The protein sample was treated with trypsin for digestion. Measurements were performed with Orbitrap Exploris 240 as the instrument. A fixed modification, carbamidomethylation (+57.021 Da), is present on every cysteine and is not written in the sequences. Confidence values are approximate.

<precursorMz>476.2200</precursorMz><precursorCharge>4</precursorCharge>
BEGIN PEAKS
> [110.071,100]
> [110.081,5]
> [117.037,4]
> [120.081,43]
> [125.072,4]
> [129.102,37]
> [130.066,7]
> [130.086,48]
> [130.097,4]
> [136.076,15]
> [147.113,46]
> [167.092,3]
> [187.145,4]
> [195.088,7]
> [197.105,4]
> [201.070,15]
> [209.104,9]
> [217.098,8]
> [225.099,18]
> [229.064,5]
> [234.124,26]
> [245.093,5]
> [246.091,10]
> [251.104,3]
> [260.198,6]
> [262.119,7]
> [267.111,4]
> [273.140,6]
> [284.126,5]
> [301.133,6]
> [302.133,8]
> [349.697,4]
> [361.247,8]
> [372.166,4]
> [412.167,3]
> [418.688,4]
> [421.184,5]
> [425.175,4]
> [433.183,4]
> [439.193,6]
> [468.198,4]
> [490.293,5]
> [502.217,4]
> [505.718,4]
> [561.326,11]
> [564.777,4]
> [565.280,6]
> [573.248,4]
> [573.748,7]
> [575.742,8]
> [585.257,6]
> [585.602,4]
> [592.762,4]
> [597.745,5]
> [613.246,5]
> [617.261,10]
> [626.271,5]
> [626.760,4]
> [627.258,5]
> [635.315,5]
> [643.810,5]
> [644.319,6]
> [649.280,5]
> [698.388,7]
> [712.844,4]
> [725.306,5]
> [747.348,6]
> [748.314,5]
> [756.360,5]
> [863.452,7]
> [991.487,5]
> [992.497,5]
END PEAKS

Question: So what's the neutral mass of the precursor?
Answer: Mass (neutral) 1900.851 Da, computed as (m/z − 1.00728) × 4.

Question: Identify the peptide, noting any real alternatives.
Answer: MNFSHGTHEYHAETIK 0.99

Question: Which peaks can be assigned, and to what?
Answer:
110.071  immonium H
120.081  immonium F
129.102  y1-H2O
130.086  y1-NH3
136.076  immonium Y
147.113  y1
167.092  internal-HG-CO
195.088  internal-HG
197.105  internal-SH-CO
209.104  internal-HA
225.099  internal-SH
229.064  b2-NH3
234.124  internal-NF-CO
246.091  b2
260.198  y2
262.119  internal-NF
267.111  internal-HE
284.126  internal-AET-H2O
301.133  internal-YH
302.133  internal-AET
349.697  y6++
361.247  y3
372.166  internal-FSH
439.193  internal-HAET
490.293  y4
561.326  y5
698.388  y6